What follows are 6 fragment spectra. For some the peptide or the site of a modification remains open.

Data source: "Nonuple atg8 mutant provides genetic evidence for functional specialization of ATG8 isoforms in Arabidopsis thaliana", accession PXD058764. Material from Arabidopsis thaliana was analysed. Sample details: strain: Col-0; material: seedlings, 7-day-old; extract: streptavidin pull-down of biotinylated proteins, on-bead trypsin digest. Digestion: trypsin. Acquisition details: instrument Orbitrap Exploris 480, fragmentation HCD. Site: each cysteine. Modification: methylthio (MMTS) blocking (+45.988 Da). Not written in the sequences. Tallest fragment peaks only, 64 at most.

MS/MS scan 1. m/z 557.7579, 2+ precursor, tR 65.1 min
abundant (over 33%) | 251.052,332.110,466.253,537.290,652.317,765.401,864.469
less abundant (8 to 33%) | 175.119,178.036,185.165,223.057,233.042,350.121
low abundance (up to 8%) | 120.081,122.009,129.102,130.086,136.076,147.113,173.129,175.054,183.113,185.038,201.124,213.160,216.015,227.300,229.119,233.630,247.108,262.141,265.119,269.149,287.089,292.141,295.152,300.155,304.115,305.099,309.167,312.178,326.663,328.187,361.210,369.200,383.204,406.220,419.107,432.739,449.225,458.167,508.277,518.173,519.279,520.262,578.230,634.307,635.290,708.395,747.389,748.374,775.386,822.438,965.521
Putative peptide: CTVIDAPGHR - almost certain
Share of listed intensity explained: 88% | Neutral mass: 1113.501 Da | Residues whose order the peaks leave open: none
Fragment assignments: 122.009 is a1, 173.129 is internal TV-CO, 175.119 is y1, 183.113 is internal TV-H2O, 185.165 is internal VI-CO, 201.124 is internal TV, 213.160 is internal VI, 223.057 is a2, 229.119 is internal ID, 233.042 is b2-H2O, 251.052 is b2, 269.149 is y5^2+, 292.141 is internal PGH, 295.152 is y2-NH3, 300.155 is internal IDA, 312.178 is y2, 326.663 is y6^2+, 328.187 is internal VID, 332.110 is b3-H2O, 350.121 is b3, 369.200 is y3, 383.204 is y7^2+, 432.739 is y8^2+, 449.225 is y4-NH3, 466.253 is y4, 520.262 is y5-NH3, 537.290 is y5, 578.230 is b5, 634.307 is y6-H2O, 635.290 is y6-NH3, 652.317 is y6, 747.389 is y7-H2O, 748.374 is y7-NH3, 765.401 is y7, 864.469 is y8, 965.521 is y9

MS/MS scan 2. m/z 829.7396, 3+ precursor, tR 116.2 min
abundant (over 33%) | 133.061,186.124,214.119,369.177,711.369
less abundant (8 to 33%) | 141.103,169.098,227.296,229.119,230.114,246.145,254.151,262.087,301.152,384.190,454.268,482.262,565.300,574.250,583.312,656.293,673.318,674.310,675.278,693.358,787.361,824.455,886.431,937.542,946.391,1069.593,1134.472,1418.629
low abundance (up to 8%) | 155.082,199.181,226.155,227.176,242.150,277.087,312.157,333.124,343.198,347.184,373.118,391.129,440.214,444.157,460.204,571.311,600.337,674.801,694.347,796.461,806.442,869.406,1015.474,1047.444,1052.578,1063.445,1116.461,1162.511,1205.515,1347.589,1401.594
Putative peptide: NVSTGDVNVEM[+15.9949]NAAPGVDLTQLLN - almost certain
Share of listed intensity explained: 66% | Neutral mass: 2486.197 Da | Residues whose order the peaks leave open: N1-V2, T4-D6, N12-A13, P15-L22
Fragment assignments: 133.061 is y1, 141.103 is internal AP-CO, 155.082 is internal PG, 169.098 is internal AP, 186.124 is a2, 199.181 is internal LL-CO, 214.119 is b2, 227.176 is internal LL, 229.119 is y2-NH3, 230.114 is internal TQ, 242.150 is internal QL, 246.145 is y2, 254.151 is internal PGV, 262.087 is internal M[+15.9949]N, 277.087 is internal EM[+15.9949], 301.152 is b3, 333.124 is internal M[+15.9949]NA, 343.198 is internal LTQ, 369.177 is internal PGVD, 373.118 is internal EM[+15.9949]N-H2O, 384.190 is b4-H2O, 391.129 is internal EM[+15.9949]N, 482.262 is internal PGVDL, 571.311 is y5-NH3, 574.250 is b6, 583.312 is internal PGVDLT, 656.293 is b7-NH3, 673.318 is b7, 787.361 is b8, 869.406 is b9-NH3, 886.431 is b9, 1015.474 is b10, 1069.593 is y10, 1162.511 is b11, 1347.589 is b13, 1401.594 is b14-NH3, 1418.629 is b14

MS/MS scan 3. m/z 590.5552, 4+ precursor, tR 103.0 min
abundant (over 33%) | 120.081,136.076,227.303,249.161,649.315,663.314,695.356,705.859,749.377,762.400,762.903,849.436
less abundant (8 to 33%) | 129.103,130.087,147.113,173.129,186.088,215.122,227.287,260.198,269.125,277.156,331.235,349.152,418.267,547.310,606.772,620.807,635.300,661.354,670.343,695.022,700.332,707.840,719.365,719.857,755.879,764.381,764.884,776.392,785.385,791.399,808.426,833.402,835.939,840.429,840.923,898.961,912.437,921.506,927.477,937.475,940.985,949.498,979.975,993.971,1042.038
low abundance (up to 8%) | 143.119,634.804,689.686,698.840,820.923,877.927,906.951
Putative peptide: unidentified
Neutral mass: 2358.192 Da

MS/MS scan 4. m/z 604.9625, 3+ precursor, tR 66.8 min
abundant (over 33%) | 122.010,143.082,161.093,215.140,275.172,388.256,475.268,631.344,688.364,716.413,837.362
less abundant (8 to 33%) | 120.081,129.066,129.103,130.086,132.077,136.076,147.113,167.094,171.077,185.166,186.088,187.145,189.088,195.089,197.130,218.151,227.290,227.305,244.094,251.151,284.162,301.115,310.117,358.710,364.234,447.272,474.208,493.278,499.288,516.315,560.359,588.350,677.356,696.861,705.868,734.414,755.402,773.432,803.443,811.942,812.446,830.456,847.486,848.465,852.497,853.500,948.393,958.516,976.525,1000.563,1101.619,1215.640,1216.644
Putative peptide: EILHIQGGQCGN[+0.9840]QIGAK - highly likely
Share of listed intensity explained: 60% | Neutral mass: 1811.866 Da | Residues whose order the peaks leave open: E1-H4, I5-Q6
Fragment assignments: 129.066 is internal GA, 129.103 is y1-H2O, 130.086 is y1-NH3, 147.113 is y1, 186.088 is internal QG, 215.140 is a2, 218.151 is y2, 244.094 is internal N[+0.9840]Q, 251.151 is internal LH, 275.172 is y3, 301.115 is internal GN[+0.9840]Q, 358.710 is b6-H2O^2+, 364.234 is internal ILH, 388.256 is y4, 475.268 is b4-H2O, 493.278 is b4, 499.288 is y5-NH3, 516.315 is y5, 588.350 is b5-H2O, 631.344 is y6, 688.364 is y7, 716.413 is b6-H2O, 734.414 is b6, 773.432 is b7-H2O, 830.456 is b8-H2O, 837.362 is y8, 848.465 is b8, 948.393 is y9-NH3, 958.516 is b9-H2O, 976.525 is b9

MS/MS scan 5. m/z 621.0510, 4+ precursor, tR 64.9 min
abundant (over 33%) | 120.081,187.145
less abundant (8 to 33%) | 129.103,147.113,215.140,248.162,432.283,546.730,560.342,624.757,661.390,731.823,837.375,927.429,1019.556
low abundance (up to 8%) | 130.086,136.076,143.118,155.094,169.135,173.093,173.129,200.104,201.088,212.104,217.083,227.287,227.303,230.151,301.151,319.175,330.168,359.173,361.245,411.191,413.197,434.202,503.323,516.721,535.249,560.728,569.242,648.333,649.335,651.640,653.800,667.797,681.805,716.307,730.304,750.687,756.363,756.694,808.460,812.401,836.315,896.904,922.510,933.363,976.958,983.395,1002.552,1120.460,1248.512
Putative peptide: TLDTVHHDDFH[+15.9949]QPNFTGAAITK - less likely / TLDTVHH[+15.9949]DDFHQPNFTGAAITK - less likely / TLDTVH[+15.9949]HDDFHQPNFTGAAITK - less likely
Neutral mass: 2480.175 Da
Fragment assignments (top candidate): 120.081 is imm(F), 129.103 is y1-H2O, 130.086 is y1-NH3, 147.113 is y1, 187.145 is a2, 200.104 is internal GAA, 212.104 is internal PN, 215.140 is b2, 217.083 is internal DT, 230.151 is y2-H2O, 248.162 is y2, 301.151 is internal TGAA, 330.168 is b3, 359.173 is internal PNF, 361.245 is y3, 432.283 is y4, 503.323 is y5, 560.342 is y6, 649.335 is b6-H2O, 661.390 is y7, 667.797 is b11^2+, 731.823 is b12^2+, 756.363 is y20^3+, 756.694 is y20^3+ iso1, 808.460 is y8, 837.375 is b14^2+, 922.510 is y9, 1019.556 is y10

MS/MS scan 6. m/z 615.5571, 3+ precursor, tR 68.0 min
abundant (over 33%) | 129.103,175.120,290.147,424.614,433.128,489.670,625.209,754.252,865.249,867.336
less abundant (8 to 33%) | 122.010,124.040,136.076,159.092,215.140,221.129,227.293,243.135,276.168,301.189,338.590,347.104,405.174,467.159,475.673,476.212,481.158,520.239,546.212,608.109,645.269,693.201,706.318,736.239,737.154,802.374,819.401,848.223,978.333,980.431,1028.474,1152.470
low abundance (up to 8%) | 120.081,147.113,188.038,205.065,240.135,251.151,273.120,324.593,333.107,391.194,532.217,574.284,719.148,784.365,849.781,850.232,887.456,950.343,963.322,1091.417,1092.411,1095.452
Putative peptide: KECCHGDLLECADDR - almost certain
Share of listed intensity explained: 66% | Neutral mass: 1843.649 Da | Residues whose order the peaks leave open: K1-C4
Fragment assignments: 175.120 is y1, 215.140 is internal LE-CO, 240.135 is b2-H2O, 243.135 is internal LE, 273.120 is y2-NH3, 290.147 is y2, 338.590 is b5-NH3^2+, 347.104 is b5^2+, 405.174 is y3, 424.614 is b7-NH3^2+, 433.128 is b7^2+, 476.212 is y4, 481.158 is b8-NH3^2+, 489.670 is b8^2+, 546.212 is b9^2+, 625.209 is y5, 645.269 is y11^2+, 693.201 is b5, 736.239 is y6-H2O, 754.252 is y6, 848.223 is b7-NH3, 849.781 is y14-H2O^2+, 865.249 is b7, 867.336 is y7, 950.343 is a8, 978.333 is b8, 1091.417 is b9, 1095.452 is y9, 1152.470 is y10